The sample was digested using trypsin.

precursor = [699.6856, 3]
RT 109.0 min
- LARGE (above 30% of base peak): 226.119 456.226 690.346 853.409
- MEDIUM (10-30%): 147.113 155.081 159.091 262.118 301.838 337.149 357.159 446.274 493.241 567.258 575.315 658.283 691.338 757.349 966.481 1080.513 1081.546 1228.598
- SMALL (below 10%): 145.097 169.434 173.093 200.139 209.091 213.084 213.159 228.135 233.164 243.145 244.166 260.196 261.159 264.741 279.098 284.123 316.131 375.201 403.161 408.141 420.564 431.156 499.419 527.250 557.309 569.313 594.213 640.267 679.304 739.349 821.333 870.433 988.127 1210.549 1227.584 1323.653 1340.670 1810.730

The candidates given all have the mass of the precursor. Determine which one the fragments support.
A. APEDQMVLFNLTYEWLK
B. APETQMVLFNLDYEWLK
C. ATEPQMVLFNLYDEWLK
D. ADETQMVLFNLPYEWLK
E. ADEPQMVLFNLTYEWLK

ATEPQMVLFNLYDEWLK, candidate C.

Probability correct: 0.99
Peak labels:
853.409,y6
226.119,PQ internal
690.346,y5
456.226,PQMV internal
966.481,y7
357.159,PQM internal
757.349,b7
1080.513,y8
155.081,b2-H2O
658.283,b6
575.315,y4
262.118,FN internal
446.274,y3
147.113,y1
159.091,imm W
284.123,b3-H2O
1340.670,y10
408.141,YDE internal
431.156,DEW internal
1227.584,y9
260.196,y2
200.139,NL-CO internal
213.159,VL internal
233.164,LF-CO internal
375.201,LFN internal
870.433,b8
739.349,b7-H2O
261.159,LF internal
527.250,b5
1210.549,y9-NH3
279.098,YD internal
594.213,YDEW internal
1323.653,y10-NH3
557.309,y4-H2O
173.093,b2
145.097,a2
640.267,b6-H2O
228.135,NL internal